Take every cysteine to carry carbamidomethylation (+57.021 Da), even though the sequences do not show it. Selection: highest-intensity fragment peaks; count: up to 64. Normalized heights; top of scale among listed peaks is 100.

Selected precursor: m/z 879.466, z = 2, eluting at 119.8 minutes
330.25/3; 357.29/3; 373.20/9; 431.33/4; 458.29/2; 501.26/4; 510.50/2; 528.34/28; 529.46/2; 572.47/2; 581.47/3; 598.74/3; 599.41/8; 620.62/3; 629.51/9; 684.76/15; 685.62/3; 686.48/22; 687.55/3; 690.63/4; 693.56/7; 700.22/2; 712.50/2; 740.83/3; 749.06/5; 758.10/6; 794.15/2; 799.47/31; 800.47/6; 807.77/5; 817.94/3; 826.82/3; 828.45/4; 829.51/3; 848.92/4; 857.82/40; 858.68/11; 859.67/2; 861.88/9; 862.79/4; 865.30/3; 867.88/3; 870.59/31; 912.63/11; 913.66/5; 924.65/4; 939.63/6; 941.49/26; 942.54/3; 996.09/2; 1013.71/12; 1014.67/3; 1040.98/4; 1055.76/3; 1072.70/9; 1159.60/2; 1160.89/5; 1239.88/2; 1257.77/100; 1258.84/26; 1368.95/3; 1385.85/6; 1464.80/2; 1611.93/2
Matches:
#1 [+43.0058]-TVEQPFTILSAPHFK | 90%
Modifications: carbamylation on the N-terminus
Molecular formula: C82H124N20O23
Calculated mass: 1756.9148 Da
Bond coverage: 13 of 14
Species: Bacillus subtilis
Peak identities:
373.20	b3
431.33	y3
501.26	b4
528.34	y4
529.46	y4 isotope
599.41	y5
629.51	y11 2+
684.76	y12-H2O 2+
686.48	y6
687.55	y6 isotope
693.56	y12 2+
758.10	y13 2+
799.47	y7
800.47	y7 isotope
807.77	y14 2+
828.45	b7-H2O
870.59	precursor-H2O 2+
912.63	y8
913.66	y8 isotope
941.49	b8-H2O
1013.71	y9
1014.67	y9 isotope
1055.76	b9-NH3
1072.70	b9
1159.60	b10
1239.88	y11-H2O
1257.77	y11
1258.84	y11 isotope
1385.85	y12
1464.80	b13
1611.93	b14

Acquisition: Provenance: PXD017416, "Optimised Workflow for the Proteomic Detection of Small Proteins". Organism(s): Bacillus subtilis subsp. subtilis str. 168. Experimental condition: strain: 168 trp+; material: cells; extract: Lys-C digest; method: LTQ Orbitrap Elite, CID. Acquired with CID fragmentation. Fragment m/z values are accurate only to about 0.5.